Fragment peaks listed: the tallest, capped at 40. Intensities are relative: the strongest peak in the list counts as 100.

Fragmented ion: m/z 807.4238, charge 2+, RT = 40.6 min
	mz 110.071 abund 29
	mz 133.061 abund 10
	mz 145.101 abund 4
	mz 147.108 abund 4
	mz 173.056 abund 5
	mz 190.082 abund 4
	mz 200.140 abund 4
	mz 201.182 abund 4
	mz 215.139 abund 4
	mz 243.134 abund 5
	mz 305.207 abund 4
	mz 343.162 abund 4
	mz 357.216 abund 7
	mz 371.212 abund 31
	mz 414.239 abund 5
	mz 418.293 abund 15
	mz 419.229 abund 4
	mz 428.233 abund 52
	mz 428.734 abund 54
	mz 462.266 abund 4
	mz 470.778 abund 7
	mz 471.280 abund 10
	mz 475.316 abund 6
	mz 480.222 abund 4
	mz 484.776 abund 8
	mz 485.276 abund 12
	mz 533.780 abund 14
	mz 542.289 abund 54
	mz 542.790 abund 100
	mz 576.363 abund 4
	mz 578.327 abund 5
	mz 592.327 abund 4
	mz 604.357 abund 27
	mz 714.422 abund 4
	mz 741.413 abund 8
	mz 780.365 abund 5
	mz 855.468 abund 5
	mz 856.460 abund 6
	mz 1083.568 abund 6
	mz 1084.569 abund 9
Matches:
1) (+304.21)-LGEHNIDVLEGN [very strong]
Modified residues: an iTRAQ 8-plex tag on the N-terminus
Backbone bonds with an ion: 9 of 11
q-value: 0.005
Source protein: Trypsin (P00761)
Protein's organism: Sus scrofa
Observed mass: 1612.833 Da
Termini: one end was not made by the enzyme
Order not shown by the fragments: V8-E10
What each peak is: {"133.061": "y1", "190.082": "y2", "418.293": "b1", "475.316": "b2", "604.357": "b3", "741.413": "b4", "855.468": "b5", "484.776": "b6++", "1083.568": "b7", "542.289": "b7++", "173.056": "y2-NH3", "533.780": "b7-NH3++", "576.363": "a3", "343.162": "NID internal", "480.222": "HNID internal", "110.071": "imm. H"}

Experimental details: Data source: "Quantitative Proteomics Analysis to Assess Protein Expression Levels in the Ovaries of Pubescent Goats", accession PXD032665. Species sampled: Capra hircus. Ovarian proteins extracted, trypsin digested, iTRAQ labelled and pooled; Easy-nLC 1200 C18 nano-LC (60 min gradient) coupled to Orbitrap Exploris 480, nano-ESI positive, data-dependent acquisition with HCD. Recorded for this sample: strain: Anhui white goat; material: ovary; itraq mix: prepubertal and pubertal ovaries. Protein cleavage by trypsin.